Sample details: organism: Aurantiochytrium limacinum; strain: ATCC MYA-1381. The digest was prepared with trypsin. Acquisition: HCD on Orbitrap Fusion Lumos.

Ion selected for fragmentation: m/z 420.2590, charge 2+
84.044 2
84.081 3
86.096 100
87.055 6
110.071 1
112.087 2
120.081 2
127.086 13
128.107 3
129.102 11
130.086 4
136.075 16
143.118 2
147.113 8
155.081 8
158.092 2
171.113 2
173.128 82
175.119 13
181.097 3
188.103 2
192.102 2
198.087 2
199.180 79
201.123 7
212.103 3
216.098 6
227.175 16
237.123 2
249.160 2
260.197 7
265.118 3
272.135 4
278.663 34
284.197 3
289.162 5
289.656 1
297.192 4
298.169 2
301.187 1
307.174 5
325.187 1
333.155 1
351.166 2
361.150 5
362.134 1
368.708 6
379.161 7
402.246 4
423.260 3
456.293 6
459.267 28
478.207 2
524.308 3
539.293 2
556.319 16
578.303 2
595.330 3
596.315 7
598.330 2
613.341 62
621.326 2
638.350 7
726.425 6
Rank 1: LLGPGLNR 99%
Modifications: none | Calculated monoisotopic mass: 838.5025 Da | Error: +1.1 ppm | Bonds covered: 7 of 7 | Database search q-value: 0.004 | Residues whose order the peaks leave open: none
What each peak is:
- 86.096: imm. L/I
- 199.180: a_2
- 613.341: y_6
- 278.663: y_5++
- 459.267: y_4
- 556.319: y_5
- 227.175: b_2
- 175.119: y_1
- 127.086: internal GP-CO
- 155.081: internal GP
- 596.315: y_6-NH3
- 87.055: imm. N
- 726.425: y_7
- 289.162: y_2
- 307.174: y_6++
- 402.246: y_3
- 272.135: y_2-NH3
- 212.103: internal GPG
- 284.197: b_3
- 158.092: y_1-NH3
- 171.113: internal LG
- 143.118: internal LG-CO
- 112.087: imm. R-NH3
- 539.293: y_5-NH3
- 325.187: internal LGPG